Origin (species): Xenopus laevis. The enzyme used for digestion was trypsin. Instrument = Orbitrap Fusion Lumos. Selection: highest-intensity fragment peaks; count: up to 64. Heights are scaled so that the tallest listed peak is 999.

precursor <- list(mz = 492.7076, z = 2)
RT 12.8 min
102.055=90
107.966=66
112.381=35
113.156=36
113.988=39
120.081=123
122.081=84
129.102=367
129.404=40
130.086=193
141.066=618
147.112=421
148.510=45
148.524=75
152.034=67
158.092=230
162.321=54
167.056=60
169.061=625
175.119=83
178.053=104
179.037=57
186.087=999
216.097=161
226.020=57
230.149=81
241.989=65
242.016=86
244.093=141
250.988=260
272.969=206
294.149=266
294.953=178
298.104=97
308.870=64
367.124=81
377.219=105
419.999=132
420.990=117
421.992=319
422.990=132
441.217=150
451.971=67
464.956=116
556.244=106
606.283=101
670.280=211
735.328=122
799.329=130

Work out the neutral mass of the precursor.
The expression (m/z − 1.00728) × 2 evaluates to 983.401 Da.

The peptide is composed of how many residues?
8 amino acid residues.

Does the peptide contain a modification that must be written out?
Yep: oxidation on M7.

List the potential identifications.
ANENDFM(+15.99)K - 99%

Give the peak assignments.
| m/z | ion |
|---|---|
| 147.11 | y1 |
| 294.15 | y2 |
| 441.22 | y3 |
| 556.24 | y4 |
| 670.28 | y5 |
| 799.33 | y6 |
| 186.09 | b2 |
| 129.10 | y1-18 |
| 130.09 | y1-17 |
| 230.15 | y2-64 |
| 377.22 | y3-64 |
| 735.33 | y6-64 |
| 169.06 | b2-17 |
| 298.10 | b3-17 |
| 158.09 | a2 |
| 216.10 | int. NE-28 |
| 244.09 | int. NE |
| 102.06 | immonium E |
| 120.08 | immonium F |

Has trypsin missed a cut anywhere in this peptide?
There are none.

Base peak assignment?
m/z 186.087 is identified as b2, representing the first 2 residues (AN), charge 1+.

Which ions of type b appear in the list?
b2.

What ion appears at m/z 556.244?
For m/z 556.244, the assignment is y4: the last 4 residues (DFMK), charge 1+.